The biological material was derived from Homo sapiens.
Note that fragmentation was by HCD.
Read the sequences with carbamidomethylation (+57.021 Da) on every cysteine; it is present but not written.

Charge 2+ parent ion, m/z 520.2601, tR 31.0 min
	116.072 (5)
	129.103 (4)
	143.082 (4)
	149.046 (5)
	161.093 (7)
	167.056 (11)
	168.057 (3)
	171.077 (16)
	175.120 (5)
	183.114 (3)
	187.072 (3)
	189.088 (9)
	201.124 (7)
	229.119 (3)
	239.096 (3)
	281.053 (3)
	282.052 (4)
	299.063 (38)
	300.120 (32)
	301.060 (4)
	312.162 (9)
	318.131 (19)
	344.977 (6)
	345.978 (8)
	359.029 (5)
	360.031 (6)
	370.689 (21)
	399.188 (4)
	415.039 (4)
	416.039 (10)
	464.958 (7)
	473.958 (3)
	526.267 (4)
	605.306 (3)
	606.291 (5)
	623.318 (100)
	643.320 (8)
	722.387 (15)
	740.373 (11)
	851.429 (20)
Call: STEVPSTYR (prob. 0.99)
Share of listed intensity explained: 59% | Bonds covered: 5 of 8 | Protein: BAG family molecular chaperone regulator 4 (BAG4, O95429) | Species: Homo sapiens | Residues the ladder does not order: S1-T2, S6-Y8
Identified fragments:
161.09: a2
171.08: b2-H2O
175.12: y1
189.09: b2
201.12: internal EV-CO
229.12: internal EV
300.12: b3-H2O
312.16: y5^2
318.13: b3
399.19: b4-H2O
526.27: y4
605.31: y5-H2O
606.29: y5-NH3
623.32: y5
722.39: y6
851.43: y7